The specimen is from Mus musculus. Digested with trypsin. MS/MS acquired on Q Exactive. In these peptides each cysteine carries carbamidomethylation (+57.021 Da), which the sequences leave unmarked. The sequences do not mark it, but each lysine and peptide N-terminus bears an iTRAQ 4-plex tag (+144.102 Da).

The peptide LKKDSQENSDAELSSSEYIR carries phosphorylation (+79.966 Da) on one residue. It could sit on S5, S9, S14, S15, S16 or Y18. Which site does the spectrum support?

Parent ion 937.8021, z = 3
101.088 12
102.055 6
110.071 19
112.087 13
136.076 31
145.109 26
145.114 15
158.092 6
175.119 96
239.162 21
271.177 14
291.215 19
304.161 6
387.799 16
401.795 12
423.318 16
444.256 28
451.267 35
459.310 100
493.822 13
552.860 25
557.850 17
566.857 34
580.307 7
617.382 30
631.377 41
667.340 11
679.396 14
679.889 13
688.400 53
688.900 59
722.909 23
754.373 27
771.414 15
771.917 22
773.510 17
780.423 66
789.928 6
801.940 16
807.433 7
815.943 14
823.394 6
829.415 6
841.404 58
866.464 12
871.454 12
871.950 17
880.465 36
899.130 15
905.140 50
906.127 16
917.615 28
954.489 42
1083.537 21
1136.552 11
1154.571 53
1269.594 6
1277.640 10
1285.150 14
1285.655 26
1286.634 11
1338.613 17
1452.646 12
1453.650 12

The modification is placed on S9, which gives LKKDSQENS[Phospho]DAELSSSEYIR. The fragment evidence, b6++ at 566.857, b7++ at 631.377 and b8++ at 688.400, agrees with S9 but not with S5. There is a fit between y7 at 841.404, y8 at 954.489 and y10 at 1154.571 and S9, and none between y7 at 841.404, y8 at 954.489 and y10 at 1154.571 and S14. ion(s): y7 at 841.404, y8 at 954.489 and y10 at 1154.571 | fits: S9 | does not fit: S15.

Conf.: 95%
Marked peaks: y1 at 175.119, y3 at 451.267, y4 at 580.307, y5 at 667.340, y6 at 754.373, y7 at 841.404, y8 at 954.489, y9 at 1083.537, y10 at 1154.571, y11 at 1269.594, b3++ at 401.795, b4 at 917.615, b4++ at 459.310, b6++ at 566.857, b7++ at 631.377, b8++ at 688.400, b10++ at 829.415, y1-NH3 at 158.092, y2-NH3 at 271.177, y7-H2O at 823.394, y10-H2O at 1136.552, y12-H3PO4 at 1338.613, b5-H2O++ at 493.822, b6-H2O++ at 557.850, b8-H2O++ at 679.396, b8-NH3++ at 679.889, b9-H3PO4++ at 722.909, b10-H3PO4++ at 780.423, b11-H3PO4++ at 815.943, b12-H3PO4++ at 880.465, parent-H3PO4+++ at 905.140, Imm-E at 102.055, Imm-R-NH3 at 112.087, Imm-Y at 136.076, cleaved tag at 145.109, b8++ M+1 at 688.900